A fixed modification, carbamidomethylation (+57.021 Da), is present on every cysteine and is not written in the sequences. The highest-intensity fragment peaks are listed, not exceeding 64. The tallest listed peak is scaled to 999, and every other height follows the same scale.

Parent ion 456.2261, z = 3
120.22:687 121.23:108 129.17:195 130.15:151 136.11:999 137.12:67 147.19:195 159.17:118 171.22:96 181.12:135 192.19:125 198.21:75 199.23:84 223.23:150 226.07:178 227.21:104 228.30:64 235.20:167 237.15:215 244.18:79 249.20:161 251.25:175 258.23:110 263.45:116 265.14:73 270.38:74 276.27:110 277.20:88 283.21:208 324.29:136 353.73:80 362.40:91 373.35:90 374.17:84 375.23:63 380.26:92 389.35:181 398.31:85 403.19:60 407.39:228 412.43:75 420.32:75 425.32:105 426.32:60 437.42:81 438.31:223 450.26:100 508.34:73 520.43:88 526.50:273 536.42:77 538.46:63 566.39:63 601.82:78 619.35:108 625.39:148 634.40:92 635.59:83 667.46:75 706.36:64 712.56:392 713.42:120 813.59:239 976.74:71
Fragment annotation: 147.19 y1, 276.27 y2, 389.35 y3, 526.50 y4, 625.39 y5, 712.56 y6, 813.59 y7, 407.39 y7++, 976.74 y8, 244.18 b2, 129.17 y1-H2O, 258.23 y2-H2O, 508.34 y4-H2O, 373.35 b3-H2O, 536.42 b4-H2O, 412.43 b7-H2O++, 601.82 b10-H2O++, 120.22 immonium F, 136.11 immonium Y, 713.42 y6 13C
Hits:
1. QDFYTSVHIEK (0.99)
Modifications: none
Molecular formula: C62H91N15O20
Monoisotopic mass: 1365.6565 Da
Mass error: -0.0 ppm
Bond coverage: 9 of 10
Protein: DNA-directed RNA polymerase subunit beta (rpoB, Q9RVV9)
Position in protein: 736-746
Protein's organism: Deinococcus radiodurans
Order taken from the database: Q1-D2

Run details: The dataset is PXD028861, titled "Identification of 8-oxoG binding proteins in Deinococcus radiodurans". Organism(s): Deinococcus radiodurans R1 = ATCC 13939 = DSM 20539. The sample: strain: R1 (ATCC 13939); material: whole-cell lysate; genotype: wild type; treatment: 8-oxoG-modified RNA bait; medium: TGY; time: harvested at OD600 0.8; extract: RNA affinity pull-down eluate. Enzymatic digestion was performed using trypsin. Fragmentation was done with HCD. Fragment masses are of low resolution, good to about 0.5 m/z.